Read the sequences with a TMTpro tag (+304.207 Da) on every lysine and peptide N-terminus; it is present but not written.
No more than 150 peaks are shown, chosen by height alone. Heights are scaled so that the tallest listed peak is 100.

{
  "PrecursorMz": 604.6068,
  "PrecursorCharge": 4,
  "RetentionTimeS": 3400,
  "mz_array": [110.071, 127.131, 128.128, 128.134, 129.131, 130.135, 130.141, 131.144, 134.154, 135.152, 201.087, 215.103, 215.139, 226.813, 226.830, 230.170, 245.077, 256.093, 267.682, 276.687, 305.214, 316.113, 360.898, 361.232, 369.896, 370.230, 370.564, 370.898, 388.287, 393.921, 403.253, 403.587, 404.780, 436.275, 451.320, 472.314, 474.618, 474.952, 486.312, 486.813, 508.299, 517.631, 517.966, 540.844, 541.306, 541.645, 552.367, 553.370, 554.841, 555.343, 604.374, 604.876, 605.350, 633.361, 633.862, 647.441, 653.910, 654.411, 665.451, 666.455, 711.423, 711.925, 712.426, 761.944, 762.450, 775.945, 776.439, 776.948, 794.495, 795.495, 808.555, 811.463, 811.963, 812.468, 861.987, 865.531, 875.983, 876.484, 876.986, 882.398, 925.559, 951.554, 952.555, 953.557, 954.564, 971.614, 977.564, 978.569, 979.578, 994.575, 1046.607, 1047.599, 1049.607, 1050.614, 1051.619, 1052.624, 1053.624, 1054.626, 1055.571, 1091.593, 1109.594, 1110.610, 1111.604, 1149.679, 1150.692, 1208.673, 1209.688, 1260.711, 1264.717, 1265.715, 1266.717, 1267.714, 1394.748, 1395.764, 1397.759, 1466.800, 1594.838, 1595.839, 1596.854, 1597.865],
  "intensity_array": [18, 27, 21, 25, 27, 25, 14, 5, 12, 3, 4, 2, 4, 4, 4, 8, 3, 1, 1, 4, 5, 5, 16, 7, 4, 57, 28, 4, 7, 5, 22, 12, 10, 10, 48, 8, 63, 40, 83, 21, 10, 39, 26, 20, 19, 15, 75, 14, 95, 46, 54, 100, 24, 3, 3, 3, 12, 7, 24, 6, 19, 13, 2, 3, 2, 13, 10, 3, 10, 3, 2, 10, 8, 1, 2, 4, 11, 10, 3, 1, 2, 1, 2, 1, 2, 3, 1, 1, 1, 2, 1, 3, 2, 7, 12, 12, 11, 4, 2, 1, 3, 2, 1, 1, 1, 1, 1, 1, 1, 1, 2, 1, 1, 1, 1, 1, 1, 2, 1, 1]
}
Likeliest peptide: KAYHVVDEAELTK
Match confidence: very high, 99%
Modified residues: only the fixed ones
Elemental formula: C91[13C]21H182N20[15N]6O31
Theoretical neutral mass: 2414.3991 Da
Mass error: -0.4 ppm
Share of listed intensity explained: 75%
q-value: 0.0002
Precursor neutral mass: 2414.398 Da
Fragment assignments:
  110.071 Imm-H
  127.131 reporter
  128.128 reporter
  128.134 reporter
  129.131 reporter
  130.135 reporter
  130.141 reporter
  131.144 reporter
  134.154 reporter
  135.152 reporter
  201.087 EA internal
  215.103 VD internal
  215.139 LT internal
  245.077 DE internal
  267.682 y2-H2O++
  276.687 y2++
  305.214 intact tag
  316.113 DEA internal
  370.230 b4+++
  370.564 b4+++ 13C
  370.898 b4+++ 13C2
  403.253 b5+++
  403.587 b5+++ 13C
  404.780 b2++
  436.275 b6+++
  451.320 y1
  474.618 b7+++
  474.952 b7+++ 13C
  486.312 b3++
  486.813 b3++ 13C
  517.631 b8+++
  517.966 b8+++ 13C
  541.306 b9+++
  541.645 b9+++ 13C
  552.367 y2
  553.370 y2 13C
  554.841 b4++
  555.343 b4++ 13C
  647.441 y3-H2O
  653.910 b6++
  654.411 b6++ 13C
  665.451 y3
  666.455 y3 13C
  711.423 b7++
  711.925 b7++ 13C
  712.426 b7++ 13C2
  775.945 b8++
  776.439 b8++ 13C
  776.948 b8++ 13C2
  794.495 y4
  795.495 y4 13C
  808.555 b2
  811.463 b9++
  811.963 b9++ 13C
  812.468 b9++ 13C2
  865.531 y5
  875.983 b10++
  876.484 b10++ 13C
  876.986 b10++ 13C2
  971.614 b3
  994.575 y6
  1091.593 y7-H2O
  1109.594 y7
  1208.673 y8

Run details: The proteins had been digested by trypsin. What were the spectra measured on? Orbitrap Fusion Lumos.